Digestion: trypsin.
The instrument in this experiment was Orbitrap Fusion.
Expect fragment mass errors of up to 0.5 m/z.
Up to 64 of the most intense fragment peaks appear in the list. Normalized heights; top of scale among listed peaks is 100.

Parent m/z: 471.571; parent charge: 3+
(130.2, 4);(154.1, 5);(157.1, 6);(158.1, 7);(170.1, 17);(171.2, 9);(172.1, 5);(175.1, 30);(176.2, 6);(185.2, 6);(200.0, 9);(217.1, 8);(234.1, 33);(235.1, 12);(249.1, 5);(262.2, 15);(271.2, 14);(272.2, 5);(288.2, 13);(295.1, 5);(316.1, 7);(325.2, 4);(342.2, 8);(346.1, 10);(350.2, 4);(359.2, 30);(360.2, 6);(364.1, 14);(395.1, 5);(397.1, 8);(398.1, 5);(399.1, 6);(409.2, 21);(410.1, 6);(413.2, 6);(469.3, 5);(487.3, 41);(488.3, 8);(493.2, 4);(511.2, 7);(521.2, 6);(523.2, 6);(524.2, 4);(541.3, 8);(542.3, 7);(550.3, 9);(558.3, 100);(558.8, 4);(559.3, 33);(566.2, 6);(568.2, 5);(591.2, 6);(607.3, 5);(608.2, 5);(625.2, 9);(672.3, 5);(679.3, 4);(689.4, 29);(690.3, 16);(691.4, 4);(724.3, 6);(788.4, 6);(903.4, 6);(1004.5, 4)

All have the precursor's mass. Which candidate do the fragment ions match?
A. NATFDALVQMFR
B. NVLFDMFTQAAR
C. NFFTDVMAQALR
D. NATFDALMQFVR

NFFTDVMAQALR, labeled C. b and y ions that find a matching peak: 2 for A, 2 for B, 14 for C and 2 for D.

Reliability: 99%
Labelled peaks:
157.1  y1-H2O
158.1  y1-NH3
175.1  y1
234.1  a2
262.2  b2
271.2  y2-NH3
288.2  y2
342.2  y3-NH3
359.2  y3
360.2  y3 iso1
409.2  b3
410.1  b3 iso1
487.3  y4
488.3  y4 iso1
493.2  b4-NH3
541.3  y5-NH3
558.3  y5
607.3  b5-H2O
625.2  b5
672.3  y6-NH3
689.4  y6
690.3  y6 iso1
724.3  b6
788.4  y7
903.4  y8
1004.5  y9